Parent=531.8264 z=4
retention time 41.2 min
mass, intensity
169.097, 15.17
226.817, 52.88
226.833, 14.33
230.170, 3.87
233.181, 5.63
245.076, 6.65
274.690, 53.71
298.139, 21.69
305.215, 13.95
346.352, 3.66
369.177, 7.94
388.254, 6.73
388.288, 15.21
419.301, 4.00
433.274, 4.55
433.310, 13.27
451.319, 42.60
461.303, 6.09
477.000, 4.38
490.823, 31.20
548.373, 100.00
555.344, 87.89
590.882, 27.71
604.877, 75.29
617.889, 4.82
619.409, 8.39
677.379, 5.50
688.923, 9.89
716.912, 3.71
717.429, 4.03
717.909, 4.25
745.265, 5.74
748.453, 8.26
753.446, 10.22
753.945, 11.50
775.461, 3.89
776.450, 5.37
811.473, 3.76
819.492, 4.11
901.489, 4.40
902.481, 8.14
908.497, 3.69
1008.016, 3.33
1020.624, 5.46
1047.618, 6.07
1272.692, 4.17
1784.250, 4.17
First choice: (+304.21)-KK(+304.21)DEVPAEAPK(+304.21)
Probability: 90%
Other candidates: K(+304.21)K(+304.21)DEVPAEAPK(+304.21) 5%
The fragments leave the site open.
Chemical formula: C77[13C]21H165N17[15N]6O27
Theoretical neutral mass: 2123.2772 Da
Precursor error: -0.3 ppm
Bond coverage: 9 of 10
Protein match: Translation initiation factor IF-2 (infB, Q6MMS6)
Location: 99-109
Species: Bdellovibrio bacteriovorus
Residues the ladder does not order: K2-D3
What each peak is for the leading candidate: 548.373 is y2, 555.344 is b4++, 604.877 is b5++, 274.690 is y2++, 451.319 is y1, 490.823 is b3++, 298.139 is internal PAE, 169.097 is internal PA, 305.215 is tag ion, 433.310 is b1, 753.945 is b8++ iso1, 753.446 is b8++, 688.923 is b7++, 619.409 is y3, 748.453 is y4, 369.177 is internal PAEA, 245.076 is internal DE, 677.379 is internal K(+304.21)DE, 776.450 is internal K(+304.21)DEV, 819.492 is y5

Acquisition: Proteolysis: trypsin. The mass spectrometer used for acquisition was Orbitrap Fusion Lumos.